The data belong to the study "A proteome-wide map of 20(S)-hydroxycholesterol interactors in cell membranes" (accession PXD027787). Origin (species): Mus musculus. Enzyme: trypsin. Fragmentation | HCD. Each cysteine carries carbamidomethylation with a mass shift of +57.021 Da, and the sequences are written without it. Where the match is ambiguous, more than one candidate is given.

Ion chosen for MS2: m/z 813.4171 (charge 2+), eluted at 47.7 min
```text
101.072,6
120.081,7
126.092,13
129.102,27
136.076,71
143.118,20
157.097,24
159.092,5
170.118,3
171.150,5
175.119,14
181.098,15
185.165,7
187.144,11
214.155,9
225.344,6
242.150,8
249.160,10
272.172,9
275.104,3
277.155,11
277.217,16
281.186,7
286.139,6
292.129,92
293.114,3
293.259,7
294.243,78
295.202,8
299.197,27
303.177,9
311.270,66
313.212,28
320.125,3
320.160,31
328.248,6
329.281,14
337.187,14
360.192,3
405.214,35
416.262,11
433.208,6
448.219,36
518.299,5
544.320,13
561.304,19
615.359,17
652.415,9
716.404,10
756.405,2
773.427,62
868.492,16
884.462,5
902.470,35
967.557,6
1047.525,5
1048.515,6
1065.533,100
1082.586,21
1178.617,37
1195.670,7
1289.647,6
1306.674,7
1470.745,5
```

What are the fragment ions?
imm Q = 101.072; a1 = 129.102; imm Y = 136.076; b1 = 157.097; y1 = 175.119; internal QI-28 = 214.155; internal QI = 242.150; internal IY-28 = 249.160; internal YE-18 = 275.104; internal IY = 277.155; internal YQ = 292.129; internal YE = 293.114; y2 = 303.177; b2 = 320.160; internal YQI = 405.214; y3 = 416.262; b3 = 448.219; y4 = 544.320; b4 = 561.304; y5 = 615.359; y6 = 716.404; y7-17 = 756.405; y7 = 773.427; y8-18 = 884.462; y8 = 902.470; y9-18 = 1047.525; y9-17 = 1048.515; y9 = 1065.533; y10 = 1178.617; y11-17 = 1289.647; y11 = 1306.674

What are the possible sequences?
* [+43.0058]-IYQIYEGTAQIQR (90%)

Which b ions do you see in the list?
b1, b2, b3 and b4.

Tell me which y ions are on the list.
y1, y2, y3, y4, y5, y6, y7, y8, y9, y10 and y11.

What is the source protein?
Medium-chain specific acyl-CoA dehydrogenase, mitochondrial (Acadm, P45952), residues 396 to 408.

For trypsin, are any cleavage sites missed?
None present.